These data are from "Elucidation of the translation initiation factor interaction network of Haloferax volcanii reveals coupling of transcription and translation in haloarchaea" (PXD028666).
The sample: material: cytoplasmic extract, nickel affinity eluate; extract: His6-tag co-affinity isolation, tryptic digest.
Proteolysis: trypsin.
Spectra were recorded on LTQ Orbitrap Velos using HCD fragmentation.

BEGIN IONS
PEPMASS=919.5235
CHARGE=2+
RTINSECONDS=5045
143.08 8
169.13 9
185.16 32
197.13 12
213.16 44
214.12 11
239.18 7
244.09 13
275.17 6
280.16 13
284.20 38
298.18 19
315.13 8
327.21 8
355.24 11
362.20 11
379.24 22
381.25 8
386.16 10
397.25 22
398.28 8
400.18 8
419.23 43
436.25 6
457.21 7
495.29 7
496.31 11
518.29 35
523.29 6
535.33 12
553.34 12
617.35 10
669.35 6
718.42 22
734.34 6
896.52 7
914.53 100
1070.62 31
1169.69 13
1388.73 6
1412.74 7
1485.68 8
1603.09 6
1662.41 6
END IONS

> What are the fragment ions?
y3 275.17, y4 362.20, y5 419.23, y6 518.29, y7 617.35, y8 718.42, y10 914.53, y12 1070.62, y13 1169.69, b2 213.16, b3 284.20, b4 355.24, b7 669.35, y10-H2O 896.52, b6-NH3 523.29, a2 185.16, internal AA 143.08, internal VP-CO 169.13, internal VP 197.13, internal AAA 214.12, internal NE 244.09, internal PVT-H2O 280.16, internal PVT 298.18, internal VPVT 397.25, internal PVTVV 496.31

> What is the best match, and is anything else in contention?
1. LVAAANEVGVPVTVVGSGAK 99%

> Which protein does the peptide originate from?
Translation initiation factor eIF-2B (FQA18_04565, A0A6C0UW22), residues 210 to 229; it is shared, with other genes numbering 1.